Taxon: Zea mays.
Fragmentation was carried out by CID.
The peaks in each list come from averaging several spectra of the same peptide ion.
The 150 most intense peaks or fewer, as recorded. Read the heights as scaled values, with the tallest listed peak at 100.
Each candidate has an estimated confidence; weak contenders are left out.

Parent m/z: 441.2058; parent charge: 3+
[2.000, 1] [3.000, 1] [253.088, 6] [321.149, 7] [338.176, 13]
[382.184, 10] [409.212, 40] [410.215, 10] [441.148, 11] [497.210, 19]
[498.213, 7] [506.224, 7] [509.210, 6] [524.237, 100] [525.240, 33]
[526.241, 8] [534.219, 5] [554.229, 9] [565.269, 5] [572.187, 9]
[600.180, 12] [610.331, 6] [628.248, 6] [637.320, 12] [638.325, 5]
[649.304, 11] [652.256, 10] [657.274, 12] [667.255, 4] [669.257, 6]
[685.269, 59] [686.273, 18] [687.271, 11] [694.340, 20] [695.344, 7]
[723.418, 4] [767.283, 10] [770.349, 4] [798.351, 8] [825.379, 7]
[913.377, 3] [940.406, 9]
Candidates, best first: {"LMHDMGLDAYR": "very strong"}
Chemical formula: C56H88N16O17S2; Theoretical neutral mass: 1320.5955 Da; Bonds covered: 7 of 10; Residues whose order the peaks leave open: L1-H3, Y10-R11
Annotation: 338.176 y2, 409.212 y3, 524.237 y4, 637.320 y5, 694.340 y6, 825.379 y7, 940.406 y8, 382.184 b3, 497.210 b4, 628.248 b5, 685.269 b6, 798.351 b7, 913.377 b8, 321.149 y2-NH3, 506.224 y4-H2O, 667.255 b6-H2O, 657.274 a6, 770.349 a7, 253.088 HD internal, 441.148 HDMG internal, 410.215 y3 isotope, 498.213 b4 isotope, 525.240 y4 isotope, 526.241 y4 2nd isotope, 638.325 y5 isotope, 686.273 b6 isotope, 687.271 b6 2nd isotope, 695.344 y6 isotope